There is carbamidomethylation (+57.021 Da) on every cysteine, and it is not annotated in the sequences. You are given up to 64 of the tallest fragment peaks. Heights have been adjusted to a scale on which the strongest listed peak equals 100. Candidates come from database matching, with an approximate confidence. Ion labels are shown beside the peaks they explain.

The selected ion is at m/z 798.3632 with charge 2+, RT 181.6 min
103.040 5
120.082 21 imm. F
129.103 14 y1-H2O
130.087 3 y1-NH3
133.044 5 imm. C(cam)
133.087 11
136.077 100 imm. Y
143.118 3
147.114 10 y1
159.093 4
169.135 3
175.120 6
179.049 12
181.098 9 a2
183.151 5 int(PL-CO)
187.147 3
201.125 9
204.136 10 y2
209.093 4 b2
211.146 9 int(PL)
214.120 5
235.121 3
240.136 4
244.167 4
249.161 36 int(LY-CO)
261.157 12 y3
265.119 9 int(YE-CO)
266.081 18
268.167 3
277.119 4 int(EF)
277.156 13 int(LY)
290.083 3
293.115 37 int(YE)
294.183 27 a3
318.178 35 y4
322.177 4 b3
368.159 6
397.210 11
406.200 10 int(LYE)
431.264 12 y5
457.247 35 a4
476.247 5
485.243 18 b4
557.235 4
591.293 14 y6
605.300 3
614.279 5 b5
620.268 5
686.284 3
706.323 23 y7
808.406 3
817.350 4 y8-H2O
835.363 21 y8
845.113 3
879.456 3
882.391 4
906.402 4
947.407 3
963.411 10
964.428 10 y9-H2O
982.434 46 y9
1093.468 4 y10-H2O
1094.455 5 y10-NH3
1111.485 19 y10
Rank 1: (-17.03)-QPLYEFEDCLGGGK
Reliability: firm, 99%
Elemental formula: C71H102N16O24S
Theoretical neutral mass: 1594.6974 Da
Precursor error: +9.1 ppm
Cleavages seen: 12 of 13
From protein: Ubiquitin-like modifier-activating enzyme ATG7 (ATG7, O95352)
Organism: Homo sapiens

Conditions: Sample from Homo sapiens. Sample details: method: Q Exactive, LC-MS/MS. The protein sample was treated with trypsin for digestion. These are HCD spectra.